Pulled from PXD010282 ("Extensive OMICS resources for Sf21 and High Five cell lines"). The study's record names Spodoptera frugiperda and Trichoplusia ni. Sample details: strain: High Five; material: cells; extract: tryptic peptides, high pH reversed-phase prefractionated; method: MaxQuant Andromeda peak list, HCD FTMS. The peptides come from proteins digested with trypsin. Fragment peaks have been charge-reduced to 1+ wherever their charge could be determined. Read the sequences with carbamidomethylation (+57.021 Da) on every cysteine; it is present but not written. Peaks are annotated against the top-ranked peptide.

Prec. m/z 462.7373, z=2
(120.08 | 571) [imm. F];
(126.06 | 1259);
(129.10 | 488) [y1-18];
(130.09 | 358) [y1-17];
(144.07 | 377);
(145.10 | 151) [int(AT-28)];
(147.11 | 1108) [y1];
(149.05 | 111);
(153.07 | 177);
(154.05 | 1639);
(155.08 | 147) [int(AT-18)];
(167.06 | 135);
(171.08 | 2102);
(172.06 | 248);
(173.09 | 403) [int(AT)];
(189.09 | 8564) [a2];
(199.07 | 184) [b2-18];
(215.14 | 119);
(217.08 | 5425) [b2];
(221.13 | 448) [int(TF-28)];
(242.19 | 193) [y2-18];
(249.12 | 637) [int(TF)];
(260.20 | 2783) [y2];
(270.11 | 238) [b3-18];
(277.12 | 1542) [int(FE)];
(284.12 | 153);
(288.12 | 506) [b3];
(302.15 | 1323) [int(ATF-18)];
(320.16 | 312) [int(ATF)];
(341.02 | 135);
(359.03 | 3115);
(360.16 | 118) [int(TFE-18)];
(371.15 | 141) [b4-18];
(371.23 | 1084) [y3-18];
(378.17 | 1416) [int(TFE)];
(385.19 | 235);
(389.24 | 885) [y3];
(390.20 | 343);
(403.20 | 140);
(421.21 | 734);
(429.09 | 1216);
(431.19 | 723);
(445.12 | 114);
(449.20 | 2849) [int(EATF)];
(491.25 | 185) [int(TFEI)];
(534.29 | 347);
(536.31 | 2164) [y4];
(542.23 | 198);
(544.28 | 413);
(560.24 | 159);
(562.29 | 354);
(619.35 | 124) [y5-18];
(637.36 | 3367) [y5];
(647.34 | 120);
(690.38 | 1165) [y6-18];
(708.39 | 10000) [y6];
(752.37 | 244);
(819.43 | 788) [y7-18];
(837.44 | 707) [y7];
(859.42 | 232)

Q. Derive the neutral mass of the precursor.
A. 923.460 Da, obtained as 2 × (m/z − 1.00728).

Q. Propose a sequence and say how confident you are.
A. SEATFEIK 99%

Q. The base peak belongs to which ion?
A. The peak at m/z 708.39 is assigned to y6, which represents the last 6 residues (ATFEIK), charge 1+.

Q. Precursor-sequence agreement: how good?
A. Error in ppm: 0.0 (calculated m/z 462.7373).

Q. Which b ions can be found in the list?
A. b2 and b3.

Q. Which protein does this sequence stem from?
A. Pyruvate dehydrogenase E1 component subunit alpha (LOC113499844, A0A7E5W6S4, Trichoplusia ni), residues 36 to 43.